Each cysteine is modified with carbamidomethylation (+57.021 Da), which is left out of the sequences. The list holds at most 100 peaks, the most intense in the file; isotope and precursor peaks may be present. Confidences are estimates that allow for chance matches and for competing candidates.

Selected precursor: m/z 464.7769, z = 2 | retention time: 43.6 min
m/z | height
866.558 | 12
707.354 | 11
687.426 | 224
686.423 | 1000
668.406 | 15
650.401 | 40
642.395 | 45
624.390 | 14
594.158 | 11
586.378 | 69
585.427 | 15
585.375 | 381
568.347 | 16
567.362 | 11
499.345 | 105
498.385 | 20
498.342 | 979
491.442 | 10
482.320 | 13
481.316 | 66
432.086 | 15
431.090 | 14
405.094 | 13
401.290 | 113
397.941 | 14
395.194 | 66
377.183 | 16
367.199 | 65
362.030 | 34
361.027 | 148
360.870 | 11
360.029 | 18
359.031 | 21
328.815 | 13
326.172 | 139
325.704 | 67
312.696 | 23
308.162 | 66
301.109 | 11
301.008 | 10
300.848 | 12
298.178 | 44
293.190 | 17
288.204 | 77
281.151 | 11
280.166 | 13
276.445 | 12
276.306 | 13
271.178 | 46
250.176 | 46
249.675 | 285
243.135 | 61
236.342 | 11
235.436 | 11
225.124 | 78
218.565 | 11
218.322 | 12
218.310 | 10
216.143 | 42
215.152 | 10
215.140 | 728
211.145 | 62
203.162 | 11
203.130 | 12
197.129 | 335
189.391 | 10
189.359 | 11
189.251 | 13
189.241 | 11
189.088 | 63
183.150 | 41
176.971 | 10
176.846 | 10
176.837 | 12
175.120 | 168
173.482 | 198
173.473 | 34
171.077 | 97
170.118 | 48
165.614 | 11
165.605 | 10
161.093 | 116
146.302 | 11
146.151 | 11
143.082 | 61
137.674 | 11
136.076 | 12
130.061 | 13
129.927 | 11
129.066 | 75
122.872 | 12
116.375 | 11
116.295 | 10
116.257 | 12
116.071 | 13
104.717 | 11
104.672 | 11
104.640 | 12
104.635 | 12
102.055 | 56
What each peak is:
y1 175.120
y2 288.204
y3 401.290
y4 498.342
y4 2+ 249.675
y5 585.375
y5 2+ 293.190
y6 686.423
b2 243.135
y2-NH3 271.178
y4-NH3 481.316
y5-H2O 567.362
y5-NH3 568.347
y6-H2O 668.406
b2-H2O 225.124
b3-H2O 326.172
a1 102.055
a2 215.140
int. TS-CO 161.093
int. TS-H2O 171.077
int. PL-CO 183.150
int. TS 189.088
int. PL 211.145
int. SPL-H2O 280.166
int. SPL 298.178
a2 13C 216.143
y4 2+ 13C 250.176
y4-NH3 13C 482.320
y4 13C 499.345
y5 13C 586.378
y6 13C 687.426
Match: EITSPLLR
How sure: firm
Could also be: none close
Modified residues: none | Formula: C41H73N11O13 | Calculated monoisotopic mass: 927.5389 Da | Share of listed intensity explained: 73% | Bond coverage: 6 of 7 | Source protein: Dihydroxy-acid dehydratase (ilvD, Q725Q1) | Location: 531-538 | Neutral mass: 927.539 Da | Order taken from the database: E1-I2

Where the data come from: Source organism: Nitratidesulfovibrio vulgaris str. Hildenborough. Cell pellets freeze-thaw lysed, deoxycholate, DTT/IAA, in-solution trypsin digestion, BSA spike, C18 ziptip desalting; nanoLC C18 120-min gradient, Orbitrap Fusion positive mode, CID MS2 in ion trap, label-free. Sample details: strain: Hildenborough DSM 644; material: whole cell pellet; treatment: no sulfamethoxazole; dose: 0 µM; medium: hydrogen, acetate, sulfate; time: day 31, late stationary phase; extract: tryptic digest of crude extract. Proteolytic enzyme: trypsin. Instrument: Orbitrap Fusion; fragmentation: HCD.